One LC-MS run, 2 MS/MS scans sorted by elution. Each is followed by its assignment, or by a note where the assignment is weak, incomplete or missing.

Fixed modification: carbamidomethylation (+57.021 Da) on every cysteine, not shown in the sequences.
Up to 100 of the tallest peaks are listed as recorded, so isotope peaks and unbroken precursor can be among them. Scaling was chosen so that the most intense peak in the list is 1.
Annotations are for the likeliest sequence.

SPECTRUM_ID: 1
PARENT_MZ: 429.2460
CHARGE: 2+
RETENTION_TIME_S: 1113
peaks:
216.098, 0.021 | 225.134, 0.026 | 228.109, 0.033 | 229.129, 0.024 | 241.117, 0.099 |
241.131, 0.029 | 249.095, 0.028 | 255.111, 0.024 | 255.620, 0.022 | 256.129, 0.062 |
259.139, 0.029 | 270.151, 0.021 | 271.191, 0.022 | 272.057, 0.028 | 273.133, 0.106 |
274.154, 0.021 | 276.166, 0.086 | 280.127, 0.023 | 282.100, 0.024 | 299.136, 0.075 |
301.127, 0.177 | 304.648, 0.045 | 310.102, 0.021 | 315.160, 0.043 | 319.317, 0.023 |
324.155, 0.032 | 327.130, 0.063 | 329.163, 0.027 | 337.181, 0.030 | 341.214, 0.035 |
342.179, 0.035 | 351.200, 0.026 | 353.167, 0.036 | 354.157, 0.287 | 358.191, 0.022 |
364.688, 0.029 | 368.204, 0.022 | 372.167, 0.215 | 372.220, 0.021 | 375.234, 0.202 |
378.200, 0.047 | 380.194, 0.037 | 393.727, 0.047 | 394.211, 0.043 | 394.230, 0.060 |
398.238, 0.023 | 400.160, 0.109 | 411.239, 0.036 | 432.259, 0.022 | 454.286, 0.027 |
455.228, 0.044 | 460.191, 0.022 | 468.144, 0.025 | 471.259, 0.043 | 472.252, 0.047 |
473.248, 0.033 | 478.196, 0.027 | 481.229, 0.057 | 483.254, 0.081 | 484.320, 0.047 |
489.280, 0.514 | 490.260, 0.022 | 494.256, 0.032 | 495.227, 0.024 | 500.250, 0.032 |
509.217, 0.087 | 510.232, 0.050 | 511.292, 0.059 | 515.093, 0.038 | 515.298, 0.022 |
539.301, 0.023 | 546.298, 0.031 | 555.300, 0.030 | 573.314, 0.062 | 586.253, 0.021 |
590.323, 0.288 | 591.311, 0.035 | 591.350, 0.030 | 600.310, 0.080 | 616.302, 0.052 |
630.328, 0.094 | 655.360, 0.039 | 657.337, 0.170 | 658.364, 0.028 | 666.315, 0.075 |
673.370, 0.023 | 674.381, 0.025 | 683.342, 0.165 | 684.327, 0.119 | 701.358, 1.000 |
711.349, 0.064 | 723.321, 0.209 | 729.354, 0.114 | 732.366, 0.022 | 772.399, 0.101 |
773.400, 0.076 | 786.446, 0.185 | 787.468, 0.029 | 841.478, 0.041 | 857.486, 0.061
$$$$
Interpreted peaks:
- y2, 276.166
- y3, 375.234
- y4, 489.280
- y5, 590.323
- y6, 673.370
- y6²⁺, 337.181
- y7, 786.446
- y7²⁺, 393.727
- b5, 483.254
- y2-NH3, 259.139
- y4-H2O, 471.259
- y4-NH3, 472.252
- y6-H2O, 655.360
- b4-H2O, 351.200
- precursor, 857.486
- T[Dehydrated]TN internal, 299.136
Top candidate: ALT[Dehydrated]TNVTR, 0.90
Order taken from the database: T7-R8

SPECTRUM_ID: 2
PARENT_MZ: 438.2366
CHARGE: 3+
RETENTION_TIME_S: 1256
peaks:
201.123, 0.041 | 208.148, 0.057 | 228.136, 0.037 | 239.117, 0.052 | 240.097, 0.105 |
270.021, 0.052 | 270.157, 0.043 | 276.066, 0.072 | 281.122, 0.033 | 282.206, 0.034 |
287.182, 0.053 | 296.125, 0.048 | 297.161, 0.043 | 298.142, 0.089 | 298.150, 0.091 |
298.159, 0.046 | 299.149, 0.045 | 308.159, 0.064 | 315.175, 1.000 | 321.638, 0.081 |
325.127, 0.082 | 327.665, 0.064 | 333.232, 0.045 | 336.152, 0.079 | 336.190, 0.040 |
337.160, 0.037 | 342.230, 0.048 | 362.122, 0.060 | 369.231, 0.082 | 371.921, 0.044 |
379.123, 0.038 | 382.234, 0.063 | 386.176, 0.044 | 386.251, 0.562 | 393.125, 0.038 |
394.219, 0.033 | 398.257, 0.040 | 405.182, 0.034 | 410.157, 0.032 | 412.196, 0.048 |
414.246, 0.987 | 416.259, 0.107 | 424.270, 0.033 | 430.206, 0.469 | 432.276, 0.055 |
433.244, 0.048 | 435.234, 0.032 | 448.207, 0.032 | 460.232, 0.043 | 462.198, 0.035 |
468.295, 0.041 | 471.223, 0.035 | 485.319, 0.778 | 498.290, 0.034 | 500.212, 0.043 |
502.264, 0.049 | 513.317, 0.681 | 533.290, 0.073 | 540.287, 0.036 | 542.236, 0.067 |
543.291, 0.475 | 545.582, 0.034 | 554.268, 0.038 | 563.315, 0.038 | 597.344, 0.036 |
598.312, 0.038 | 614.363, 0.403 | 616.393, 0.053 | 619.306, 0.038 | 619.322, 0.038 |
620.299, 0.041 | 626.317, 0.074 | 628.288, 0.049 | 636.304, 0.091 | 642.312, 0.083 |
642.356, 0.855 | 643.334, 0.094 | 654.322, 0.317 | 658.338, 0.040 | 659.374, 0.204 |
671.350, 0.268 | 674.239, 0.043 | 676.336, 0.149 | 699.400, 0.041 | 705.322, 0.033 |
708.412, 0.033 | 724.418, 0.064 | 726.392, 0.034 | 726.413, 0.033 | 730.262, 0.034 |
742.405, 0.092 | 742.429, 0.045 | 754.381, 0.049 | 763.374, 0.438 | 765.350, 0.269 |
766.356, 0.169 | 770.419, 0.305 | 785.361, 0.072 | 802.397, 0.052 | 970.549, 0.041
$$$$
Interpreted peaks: none
Top candidate: unassigned

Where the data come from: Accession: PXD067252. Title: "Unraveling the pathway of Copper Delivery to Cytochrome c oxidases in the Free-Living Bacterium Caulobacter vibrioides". Species of origin: Caulobacter vibrioides NA1000. Experimental condition: strain: NA1000; material: whole cells. Proteolysis was carried out with trypsin. Analysis was carried out on timsTOF Pro.